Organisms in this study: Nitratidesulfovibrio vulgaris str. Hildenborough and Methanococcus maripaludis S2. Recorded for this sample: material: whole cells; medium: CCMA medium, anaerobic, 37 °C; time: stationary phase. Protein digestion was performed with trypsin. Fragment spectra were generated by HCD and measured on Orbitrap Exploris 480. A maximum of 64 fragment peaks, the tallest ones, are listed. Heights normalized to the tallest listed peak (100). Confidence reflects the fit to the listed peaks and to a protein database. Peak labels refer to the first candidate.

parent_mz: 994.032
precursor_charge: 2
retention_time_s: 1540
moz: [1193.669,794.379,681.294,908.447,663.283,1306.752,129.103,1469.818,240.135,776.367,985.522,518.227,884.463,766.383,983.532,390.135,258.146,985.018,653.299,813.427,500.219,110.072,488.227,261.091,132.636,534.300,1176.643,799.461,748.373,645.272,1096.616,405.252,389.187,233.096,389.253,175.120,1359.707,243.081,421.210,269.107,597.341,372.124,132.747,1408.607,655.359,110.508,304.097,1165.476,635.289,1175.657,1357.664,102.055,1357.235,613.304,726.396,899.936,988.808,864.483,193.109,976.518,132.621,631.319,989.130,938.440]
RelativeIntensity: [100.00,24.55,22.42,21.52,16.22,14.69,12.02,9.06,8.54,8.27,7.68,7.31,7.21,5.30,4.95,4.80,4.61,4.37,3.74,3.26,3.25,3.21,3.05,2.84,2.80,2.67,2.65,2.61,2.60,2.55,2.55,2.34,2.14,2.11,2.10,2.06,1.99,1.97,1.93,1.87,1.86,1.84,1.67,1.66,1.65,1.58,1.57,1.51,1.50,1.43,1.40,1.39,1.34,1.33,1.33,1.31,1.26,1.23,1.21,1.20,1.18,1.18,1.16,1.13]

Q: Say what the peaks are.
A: 175.12 y1, 389.25 y3, 655.36 y5, 726.40 y6, 813.43 y7, 884.46 y8, 983.53 y9, 1096.62 y10, 1193.67 y11, 597.34 y11²⁺, 1306.75 y12, 1469.82 y13, 799.46 y14²⁺, 261.09 b2, 390.14 b3, 518.23 b4, 681.29 b5, 794.38 b6, 1175.66 y11-H2O, 1176.64 y11-NH3, 243.08 b2-H2O, 372.12 b3-H2O, 500.22 b4-H2O, 663.28 b5-H2O, 776.37 b6-H2O, 102.06 a1, 233.10 a2, 653.30 a5, 766.38 a6, 985.02 p-H2O²⁺, 240.14 int. EK-H2O, 258.15 int. EK, 389.19 int. MEK, 405.25 int. KYI, 421.21 int. EKY, 110.07 Imm-H, 985.52 p-H2O²⁺ iso1

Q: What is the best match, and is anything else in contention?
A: EMEKYIPIVASAHETIR, 99%

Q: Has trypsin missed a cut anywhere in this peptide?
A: 1 altogether: after K4.

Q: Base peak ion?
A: m/z 1193.669: y11, the last 11 residues (PIVASAHETIR), charge 1+.

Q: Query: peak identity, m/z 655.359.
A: The annotation at m/z 655.359 is y5, which stands for the last 5 residues (HETIR), charge 1+.

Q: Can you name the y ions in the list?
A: y1, y3, y5, y6, y7, y8, y9, y10, y11, y12, y13 and y14.